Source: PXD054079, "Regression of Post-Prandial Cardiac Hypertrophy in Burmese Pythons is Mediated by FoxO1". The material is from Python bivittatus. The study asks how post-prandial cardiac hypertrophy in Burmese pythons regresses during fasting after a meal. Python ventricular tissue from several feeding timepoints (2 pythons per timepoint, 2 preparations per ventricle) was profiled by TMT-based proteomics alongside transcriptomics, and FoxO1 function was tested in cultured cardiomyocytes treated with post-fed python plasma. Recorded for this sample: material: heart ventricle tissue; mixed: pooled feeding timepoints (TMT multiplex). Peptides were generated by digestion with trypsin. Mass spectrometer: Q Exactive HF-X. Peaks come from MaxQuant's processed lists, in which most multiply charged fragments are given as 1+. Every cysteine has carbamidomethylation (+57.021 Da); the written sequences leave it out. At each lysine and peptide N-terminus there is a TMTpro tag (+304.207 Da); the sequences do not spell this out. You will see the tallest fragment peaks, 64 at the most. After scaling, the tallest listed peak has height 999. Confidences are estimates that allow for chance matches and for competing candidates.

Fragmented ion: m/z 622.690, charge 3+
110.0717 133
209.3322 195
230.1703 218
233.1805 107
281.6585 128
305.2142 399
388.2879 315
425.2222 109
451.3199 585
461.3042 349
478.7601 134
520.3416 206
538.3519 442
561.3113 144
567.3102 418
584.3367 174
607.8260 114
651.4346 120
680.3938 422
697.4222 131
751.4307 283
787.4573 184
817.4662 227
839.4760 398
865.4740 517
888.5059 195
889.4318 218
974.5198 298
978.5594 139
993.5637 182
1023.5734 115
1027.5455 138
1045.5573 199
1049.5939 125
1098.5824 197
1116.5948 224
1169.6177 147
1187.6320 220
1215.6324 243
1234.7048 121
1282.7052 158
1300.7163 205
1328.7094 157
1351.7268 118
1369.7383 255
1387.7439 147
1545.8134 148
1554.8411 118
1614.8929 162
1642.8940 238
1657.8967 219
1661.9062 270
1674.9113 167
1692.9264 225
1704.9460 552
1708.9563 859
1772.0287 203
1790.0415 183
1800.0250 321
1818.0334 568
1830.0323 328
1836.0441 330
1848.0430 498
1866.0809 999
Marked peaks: none made
Candidate: none found